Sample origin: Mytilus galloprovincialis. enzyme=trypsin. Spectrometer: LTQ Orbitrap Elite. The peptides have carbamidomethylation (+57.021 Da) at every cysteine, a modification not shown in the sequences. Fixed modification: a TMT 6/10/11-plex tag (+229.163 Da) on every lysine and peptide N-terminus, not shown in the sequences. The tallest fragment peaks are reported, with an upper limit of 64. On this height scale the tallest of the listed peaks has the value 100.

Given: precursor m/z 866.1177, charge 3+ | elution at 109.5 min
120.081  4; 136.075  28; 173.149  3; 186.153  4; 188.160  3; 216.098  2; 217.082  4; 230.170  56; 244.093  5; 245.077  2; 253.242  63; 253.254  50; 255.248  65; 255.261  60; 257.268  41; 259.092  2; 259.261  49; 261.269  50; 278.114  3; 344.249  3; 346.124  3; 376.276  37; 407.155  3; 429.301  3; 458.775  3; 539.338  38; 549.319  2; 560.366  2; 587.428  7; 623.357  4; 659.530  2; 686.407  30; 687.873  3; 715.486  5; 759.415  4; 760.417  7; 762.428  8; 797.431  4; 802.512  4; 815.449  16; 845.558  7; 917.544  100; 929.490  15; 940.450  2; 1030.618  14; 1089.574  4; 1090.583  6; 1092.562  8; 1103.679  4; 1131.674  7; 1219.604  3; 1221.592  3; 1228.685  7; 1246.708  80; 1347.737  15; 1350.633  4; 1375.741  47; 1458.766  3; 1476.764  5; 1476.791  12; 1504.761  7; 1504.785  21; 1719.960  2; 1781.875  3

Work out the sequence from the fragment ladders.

Neutral precursor mass: 2595.331 Da, from m/z 866.1177 at charge 3+.

Here is the y series, read from the C-terminus and starting from water plus a proton (19.018):
y1 376.276: +357.258 = K(+229.16)
y2 539.338: +163.062 = Y
y3 686.407: +147.069 = F
y4 815.449: +129.042 = E
y5 929.490: +114.041 = N
y6 1092.562: +163.072 = Y
y7 1221.592: +129.030 = E
y8 1350.633: +129.041 = E
Step from the last y ion to MH+: 1245.71 = a stretch that the mass alone does not identify

b ions in order from the N-terminus, measured from a proton (1.007):
b1 587.428: +586.421 = K(+229.16) with the terminal +229.16
b2 715.486: +128.058 = Q
b3 802.512: +87.026 = S
b4 917.544: +115.032 = D
b5 1030.618: +113.074 = L/I
b6 1131.674: +101.056 = T
b7 1246.708: +115.034 = D
b8 1375.741: +129.033 = E
b9 1504.785: +129.044 = E
b11 1781.875: +277.090 = a gap consistent with N + Y

The spectrum is assigned to KQSDITDEEYNEFYK, calculated mass 2595.331 Da. The ladders do not distinguish L from I.

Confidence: very high, 99%
Peaks accounted for: 120.081: F immonium | 136.075: Y immonium | 216.098: int(QS) | 217.082: int(TD) | 230.170: whole tag | 244.093: int(NE) | 245.077: int(DE) | 259.092: int(EE) | 278.114: int(YN) | 346.124: int(TDE) | 376.276: y1 | 407.155: int(EYN) | 539.338: y2 | 587.428: b1 | 686.407: y3 | 715.486: b2 | 797.431: y4-H2O | 802.512: b3 | 815.449: y4 | 917.544: b4 | 929.490: y5 | 1030.618: b5 | 1092.562: y6 | 1103.679: a6 | 1131.674: b6 | 1221.592: y7 | 1228.685: b7-H2O | 1246.708: b7 | 1350.633: y8 | 1375.741: b8 | 1476.791: a9 | 1504.785: b9 | 1781.875: b11